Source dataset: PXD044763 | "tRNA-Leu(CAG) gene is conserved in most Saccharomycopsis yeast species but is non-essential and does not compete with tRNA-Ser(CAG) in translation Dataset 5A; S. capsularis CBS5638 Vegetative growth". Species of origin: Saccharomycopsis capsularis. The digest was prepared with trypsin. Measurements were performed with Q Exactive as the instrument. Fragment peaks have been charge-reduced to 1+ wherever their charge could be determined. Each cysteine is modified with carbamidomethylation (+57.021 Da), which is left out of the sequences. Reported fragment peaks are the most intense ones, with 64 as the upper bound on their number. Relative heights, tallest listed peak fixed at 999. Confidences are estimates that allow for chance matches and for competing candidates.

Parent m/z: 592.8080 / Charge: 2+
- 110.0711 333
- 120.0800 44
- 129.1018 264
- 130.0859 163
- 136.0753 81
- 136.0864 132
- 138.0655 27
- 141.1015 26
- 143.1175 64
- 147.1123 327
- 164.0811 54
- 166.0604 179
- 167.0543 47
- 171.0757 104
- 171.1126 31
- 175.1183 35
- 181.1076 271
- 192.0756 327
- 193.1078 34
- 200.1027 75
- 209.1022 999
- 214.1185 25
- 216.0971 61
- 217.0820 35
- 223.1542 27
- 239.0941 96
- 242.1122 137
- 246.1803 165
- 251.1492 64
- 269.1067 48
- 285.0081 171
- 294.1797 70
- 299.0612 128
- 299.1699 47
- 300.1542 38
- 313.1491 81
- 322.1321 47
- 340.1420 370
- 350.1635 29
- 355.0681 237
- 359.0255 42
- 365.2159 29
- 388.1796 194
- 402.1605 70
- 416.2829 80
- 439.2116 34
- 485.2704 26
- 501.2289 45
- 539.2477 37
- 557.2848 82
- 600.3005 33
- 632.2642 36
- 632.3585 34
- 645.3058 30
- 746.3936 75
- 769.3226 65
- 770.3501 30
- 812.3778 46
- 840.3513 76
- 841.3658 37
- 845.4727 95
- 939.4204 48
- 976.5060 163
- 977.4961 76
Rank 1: AHMVNTDAVVK [0.99]
Chemical formula: C50H85N15O16S | Theoretical neutral mass: 1183.6019 Da | Explained intensity: 58% | Bond coverage: 9 of 10 | Order not fixed by the main ion series: T6-D7
Assignments: [(110.0711, "H immonium"), (129.1018, "y1-18"), (130.0859, "y1-17"), (143.1175, "internal AV-28"), (147.1123, "y1"), (171.1126, "internal AV"), (181.1076, "a2"), (209.1022, "b2"), (214.1185, "internal VN"), (216.0971, "internal NT"), (217.0820, "internal TD"), (246.1803, "y2"), (269.1067, "internal HM"), (322.1321, "b3-18"), (340.1420, "b3"), (402.1605, "internal NTDA"), (416.2829, "y4"), (439.2116, "b4"), (557.2848, "y10^2"), (632.3585, "y6"), (746.3936, "y7"), (769.3226, "b7"), (840.3513, "b8"), (845.4727, "y8"), (939.4204, "b9"), (976.5060, "y9")]